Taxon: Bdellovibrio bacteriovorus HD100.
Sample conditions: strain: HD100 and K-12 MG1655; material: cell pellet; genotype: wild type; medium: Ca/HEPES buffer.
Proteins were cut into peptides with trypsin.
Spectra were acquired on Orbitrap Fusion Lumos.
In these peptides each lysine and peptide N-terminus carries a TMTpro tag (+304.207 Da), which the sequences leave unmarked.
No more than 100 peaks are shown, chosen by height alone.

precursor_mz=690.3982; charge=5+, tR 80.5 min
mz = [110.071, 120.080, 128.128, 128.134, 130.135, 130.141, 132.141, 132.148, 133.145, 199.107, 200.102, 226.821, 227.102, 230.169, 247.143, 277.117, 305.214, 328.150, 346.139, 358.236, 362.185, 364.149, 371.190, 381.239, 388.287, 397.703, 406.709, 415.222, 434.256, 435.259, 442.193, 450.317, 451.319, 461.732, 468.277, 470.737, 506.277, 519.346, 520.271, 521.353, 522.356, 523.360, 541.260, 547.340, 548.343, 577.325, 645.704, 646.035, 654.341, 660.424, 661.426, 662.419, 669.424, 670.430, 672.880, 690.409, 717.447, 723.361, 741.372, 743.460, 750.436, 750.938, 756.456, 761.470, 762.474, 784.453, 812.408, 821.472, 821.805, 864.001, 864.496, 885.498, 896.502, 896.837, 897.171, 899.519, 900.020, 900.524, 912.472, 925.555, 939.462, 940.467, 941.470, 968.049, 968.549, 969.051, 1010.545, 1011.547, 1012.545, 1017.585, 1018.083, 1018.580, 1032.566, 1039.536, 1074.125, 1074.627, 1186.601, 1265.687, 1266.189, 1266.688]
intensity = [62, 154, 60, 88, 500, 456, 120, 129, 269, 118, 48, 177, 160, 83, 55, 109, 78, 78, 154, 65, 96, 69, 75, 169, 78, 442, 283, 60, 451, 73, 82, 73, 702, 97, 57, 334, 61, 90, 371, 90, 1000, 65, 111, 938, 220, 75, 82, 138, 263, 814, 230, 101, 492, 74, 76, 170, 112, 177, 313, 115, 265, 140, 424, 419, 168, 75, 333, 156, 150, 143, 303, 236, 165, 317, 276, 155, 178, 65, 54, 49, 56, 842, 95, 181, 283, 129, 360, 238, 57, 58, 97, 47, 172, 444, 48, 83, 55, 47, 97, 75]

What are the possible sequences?
EILTPETNVLVHANLGKPEDFAK
Probability: 99%

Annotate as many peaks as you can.
451.319	y1
522.356	y2
669.424	y3
784.453	y4
1010.545	y6
750.436	y8^2
864.001	y10^2
899.519	y11^2
968.049	y12^2
645.704	y12^3
1017.585	y13^2
1074.125	y14^2
896.502	y19^3
434.256	b1
547.340	b2
660.424	b3
761.470	b4
743.460	b4-18
519.346	a2
199.107	int. TP
227.102	int. PE
328.150	int. TPE
442.193	int. PETN
541.260	int. PETNV
110.071	H immonium
120.080	F immonium
305.214	whole tag
128.128	reporter ion
128.134	reporter ion
130.135	reporter ion
130.141	reporter ion
132.141	reporter ion
132.148	reporter ion
133.145	reporter ion
435.259	b1 iso1
523.360	y2 iso1
548.343	b2 iso1
646.035	y12^3 iso1
661.426	b3 iso1
670.430	y3 iso1
750.938	y8^2 iso1
762.474	b4 iso1
896.837	y19^3 iso1
897.171	y19^3 iso2
900.020	y11^2 iso1
900.524	y11^2 iso2
968.549	y12^2 iso1
969.051	y12^2 iso2
1011.547	y6 iso1
1012.545	y6 iso2
1018.083	y13^2 iso1
1018.580	y13^2 iso2
1074.627	y14^2 iso1
Another precursor seems to contribute: YADSAQVFESFAK, charge 3, m/z 691.04; its peaks: b3 654.341, b4 741.372, y4 756.456, b5 812.408, y5 885.498, b6 940.467, y6 1032.566, b7 1039.536, b8 1186.601